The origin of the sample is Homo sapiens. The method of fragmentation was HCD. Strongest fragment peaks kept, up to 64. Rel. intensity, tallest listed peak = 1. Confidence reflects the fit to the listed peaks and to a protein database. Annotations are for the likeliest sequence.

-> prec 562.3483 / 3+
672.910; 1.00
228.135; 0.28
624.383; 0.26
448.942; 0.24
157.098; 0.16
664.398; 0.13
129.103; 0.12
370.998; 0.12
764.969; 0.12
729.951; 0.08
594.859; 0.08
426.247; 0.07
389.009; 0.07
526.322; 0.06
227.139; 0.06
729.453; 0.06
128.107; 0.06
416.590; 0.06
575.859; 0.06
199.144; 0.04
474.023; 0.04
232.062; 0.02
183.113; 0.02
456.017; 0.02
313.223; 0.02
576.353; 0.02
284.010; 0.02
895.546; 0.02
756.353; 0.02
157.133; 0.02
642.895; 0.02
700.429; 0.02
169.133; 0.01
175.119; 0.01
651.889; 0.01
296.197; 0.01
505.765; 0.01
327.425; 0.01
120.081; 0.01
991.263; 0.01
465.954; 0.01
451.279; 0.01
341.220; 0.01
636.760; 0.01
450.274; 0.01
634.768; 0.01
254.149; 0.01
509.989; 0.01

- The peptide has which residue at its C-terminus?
  Arginine, i.e. R.

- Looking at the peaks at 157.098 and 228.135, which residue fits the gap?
  The gap amounts to 71.037; the matching residue is alanine (A) at residue mass 71.037.

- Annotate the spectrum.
  175.12 is y1 +R | 426.25 is y4 +PPG | 895.55 is y8 | 526.32 is y10²⁺ +GV | 575.86 is y11²⁺ +V | 624.38 is y12²⁺ +P | 672.91 is y13²⁺ +P | 729.45 is y14²⁺ +L | 764.97 is y15²⁺ +A | 157.10 is b2 +GV | 228.14 is b3 +A | 341.22 is b4 +L | 664.40 is y13-NH3²⁺ | 129.10 is a2 | 313.22 is a4 | 254.15 is int PVG | 450.27 is int PPVGV | 729.95 is y14²⁺ iso1

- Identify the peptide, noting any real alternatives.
  GVALPPVGVLSLRPPGR, secure, 99%

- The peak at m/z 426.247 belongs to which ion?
  The peak at m/z 426.247 is assigned to y4, which represents the last 4 residues (PPGR), charge 1+.

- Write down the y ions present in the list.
  y1, y4, y8, y10, y11, y12, y13, y14 and y15.

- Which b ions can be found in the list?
  b2, b3 and b4.

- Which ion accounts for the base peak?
  The peak at m/z 672.910 is y13²⁺: the last 13 residues (PPVGVLSLRPPGR), charge 2+.